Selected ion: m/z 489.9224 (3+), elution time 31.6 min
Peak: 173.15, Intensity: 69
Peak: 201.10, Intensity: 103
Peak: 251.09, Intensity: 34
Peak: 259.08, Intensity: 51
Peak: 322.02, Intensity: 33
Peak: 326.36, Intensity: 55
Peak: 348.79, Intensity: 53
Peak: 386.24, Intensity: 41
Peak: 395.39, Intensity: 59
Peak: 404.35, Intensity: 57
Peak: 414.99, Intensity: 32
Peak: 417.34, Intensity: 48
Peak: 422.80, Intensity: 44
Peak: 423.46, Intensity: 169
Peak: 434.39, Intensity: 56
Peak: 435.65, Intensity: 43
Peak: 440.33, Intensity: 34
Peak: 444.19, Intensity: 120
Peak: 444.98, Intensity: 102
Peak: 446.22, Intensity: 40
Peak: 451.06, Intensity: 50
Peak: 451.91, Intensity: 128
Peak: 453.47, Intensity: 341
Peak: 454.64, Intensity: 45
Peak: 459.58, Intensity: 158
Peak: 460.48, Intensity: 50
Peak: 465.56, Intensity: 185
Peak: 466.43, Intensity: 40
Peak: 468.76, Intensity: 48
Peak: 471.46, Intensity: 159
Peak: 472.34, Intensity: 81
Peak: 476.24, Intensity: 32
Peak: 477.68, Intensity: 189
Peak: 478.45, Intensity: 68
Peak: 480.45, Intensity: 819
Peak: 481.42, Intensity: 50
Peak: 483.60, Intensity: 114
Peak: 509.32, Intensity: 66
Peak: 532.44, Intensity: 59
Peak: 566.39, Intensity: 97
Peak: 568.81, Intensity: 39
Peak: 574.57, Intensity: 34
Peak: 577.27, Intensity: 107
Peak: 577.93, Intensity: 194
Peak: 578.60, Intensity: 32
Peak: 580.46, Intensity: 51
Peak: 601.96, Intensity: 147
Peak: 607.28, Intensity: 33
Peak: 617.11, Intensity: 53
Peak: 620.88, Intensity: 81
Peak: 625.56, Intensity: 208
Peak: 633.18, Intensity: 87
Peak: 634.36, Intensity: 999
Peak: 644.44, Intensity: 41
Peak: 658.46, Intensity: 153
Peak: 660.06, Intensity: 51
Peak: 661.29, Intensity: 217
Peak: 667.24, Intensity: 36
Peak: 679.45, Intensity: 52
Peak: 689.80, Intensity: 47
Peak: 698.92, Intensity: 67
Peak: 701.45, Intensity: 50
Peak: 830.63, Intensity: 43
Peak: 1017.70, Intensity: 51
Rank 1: AEIHDLQEEHIK[Label:13C(6)] - 99%
Modifications: a heavy SILAC label on K12
Calculated mass: 1466.7461 Da
Bond coverage: 10 of 11
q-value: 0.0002
Protein: Kinesin-like protein KIF3B (Kif3b, Q61771)
Location: 553-564
Interpreted peaks:
Peak: 173.15, Intensity: 69 "a_2"
Peak: 201.10, Intensity: 103 "b_2"
Peak: 251.09, Intensity: 34 "unassigned"
Peak: 259.08, Intensity: 51 "unassigned"
Peak: 322.02, Intensity: 33 "unassigned"
Peak: 326.36, Intensity: 55 "unassigned"
Peak: 348.79, Intensity: 53 "unassigned"
Peak: 386.24, Intensity: 41 "unassigned"
Peak: 395.39, Intensity: 59 "unassigned"
Peak: 404.35, Intensity: 57 "b_7²⁺"
Peak: 414.99, Intensity: 32 "unassigned"
Peak: 417.34, Intensity: 48 "unassigned"
Peak: 422.80, Intensity: 44 "unassigned"
Peak: 423.46, Intensity: 169 "y_10³⁺"
Peak: 434.39, Intensity: 56 "unassigned"
Peak: 435.65, Intensity: 43 "unassigned"
Peak: 440.33, Intensity: 34 "unassigned"
Peak: 444.19, Intensity: 120 "unassigned"
Peak: 444.98, Intensity: 102 "unassigned"
Peak: 446.22, Intensity: 40 "unassigned"
Peak: 451.06, Intensity: 50 "unassigned"
Peak: 451.91, Intensity: 128 "y_7²⁺"
Peak: 453.47, Intensity: 341 "unassigned"
Peak: 454.64, Intensity: 45 "unassigned"
Peak: 459.58, Intensity: 158 "unassigned"
Peak: 460.48, Intensity: 50 "unassigned"
Peak: 465.56, Intensity: 185 "unassigned"
Peak: 466.43, Intensity: 40 "unassigned"
Peak: 468.76, Intensity: 48 "b_8²⁺"
Peak: 471.46, Intensity: 159 "unassigned"
Peak: 472.34, Intensity: 81 "unassigned"
Peak: 476.24, Intensity: 32 "unassigned"
Peak: 477.68, Intensity: 189 "unassigned"
Peak: 478.45, Intensity: 68 "unassigned"
Peak: 480.45, Intensity: 819 "unassigned"
Peak: 481.42, Intensity: 50 "unassigned"
Peak: 483.60, Intensity: 114 "unassigned"
Peak: 509.32, Intensity: 66 "y_8²⁺"
Peak: 532.44, Intensity: 59 "y_4"
Peak: 566.39, Intensity: 97 "b_5"
Peak: 568.81, Intensity: 39 "unassigned"
Peak: 574.57, Intensity: 34 "unassigned"
Peak: 577.27, Intensity: 107 "unassigned"
Peak: 577.93, Intensity: 194 "y_9²⁺"
Peak: 578.60, Intensity: 32 "unassigned"
Peak: 580.46, Intensity: 51 "unassigned"
Peak: 601.96, Intensity: 147 "b_10²⁺"
Peak: 607.28, Intensity: 33 "unassigned"
Peak: 617.11, Intensity: 53 "unassigned"
Peak: 620.88, Intensity: 81 "unassigned"
Peak: 625.56, Intensity: 208 "y_10-H2O²⁺"
Peak: 633.18, Intensity: 87 "unassigned"
Peak: 634.36, Intensity: 999 "y_10²⁺"
Peak: 644.44, Intensity: 41 "unassigned"
Peak: 658.46, Intensity: 153 "b_11²⁺"
Peak: 660.06, Intensity: 51 "unassigned"
Peak: 661.29, Intensity: 217 "y_5"
Peak: 667.24, Intensity: 36 "unassigned"
Peak: 679.45, Intensity: 52 "b_6"
Peak: 689.80, Intensity: 47 "unassigned"
Peak: 698.92, Intensity: 67 "y_11²⁺"
Peak: 701.45, Intensity: 50 "unassigned"
Peak: 830.63, Intensity: 43 "unassigned"
Peak: 1017.70, Intensity: 51 "y_8"

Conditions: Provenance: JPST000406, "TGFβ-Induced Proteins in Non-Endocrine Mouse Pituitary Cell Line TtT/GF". The sample was sourced from Mus musculus. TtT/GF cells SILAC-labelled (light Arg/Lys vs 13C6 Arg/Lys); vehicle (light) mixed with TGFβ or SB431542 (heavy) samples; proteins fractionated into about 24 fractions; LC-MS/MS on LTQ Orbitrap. Digestion was done with trypsin. Data acquired on LTQ Orbitrap. Fragment tolerance: 0.5 m/z.